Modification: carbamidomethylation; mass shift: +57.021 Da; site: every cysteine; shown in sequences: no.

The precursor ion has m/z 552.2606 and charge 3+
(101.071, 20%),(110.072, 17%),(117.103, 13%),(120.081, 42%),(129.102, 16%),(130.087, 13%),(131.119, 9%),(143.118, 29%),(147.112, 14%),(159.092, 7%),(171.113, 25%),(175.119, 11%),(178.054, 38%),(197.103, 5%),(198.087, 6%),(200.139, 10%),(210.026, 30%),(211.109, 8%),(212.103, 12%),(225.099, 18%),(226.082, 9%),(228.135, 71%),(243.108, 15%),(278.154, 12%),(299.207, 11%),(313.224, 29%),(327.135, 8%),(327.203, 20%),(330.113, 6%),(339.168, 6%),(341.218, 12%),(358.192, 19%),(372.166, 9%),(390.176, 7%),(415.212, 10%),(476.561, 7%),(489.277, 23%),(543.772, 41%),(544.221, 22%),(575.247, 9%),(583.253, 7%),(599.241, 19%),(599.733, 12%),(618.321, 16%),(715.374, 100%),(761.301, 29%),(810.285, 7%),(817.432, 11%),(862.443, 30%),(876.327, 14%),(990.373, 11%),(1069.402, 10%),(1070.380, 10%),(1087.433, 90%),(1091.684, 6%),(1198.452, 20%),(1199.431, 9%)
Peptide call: LGGIVQPNDGECHMK (prob. 99%)
Modified residues: only the fixed ones; Monoisotopic mass: 1653.7603 Da; Mass error: -0.2 ppm; Cleavages seen: 11 of 14; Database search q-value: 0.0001
Labelled peaks: 1087.433 y9; 228.135 b3; 313.224 a4; 143.118 a2; 761.301 y6; 171.113 b2; 544.221 y9++; 1198.452 y10-NH3; 101.071 Imm-Q; 327.203 int GGIV; 599.241 y10-H2O++; 110.072 Imm-H; 129.102 y1-H2O; 876.327 y7; 147.112 y1; 130.087 y1-NH3; 599.733 y10-NH3++; 278.154 y2; 341.218 b4; 212.103 int PN; 990.373 y8; 415.212 y3; 200.139 a3; 1069.402 y9-H2O; 575.247 y4
Looks chimeric with: QNFPETNVR [z=2] - 175.119 y1; 243.108 b2; 390.176 b3; 489.277 y4; 618.321 y5; 715.374 y6; 862.443 y7

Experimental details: Digestion of the proteins employed trypsin. Fragment spectra were generated by HCD and measured on Q Exactive.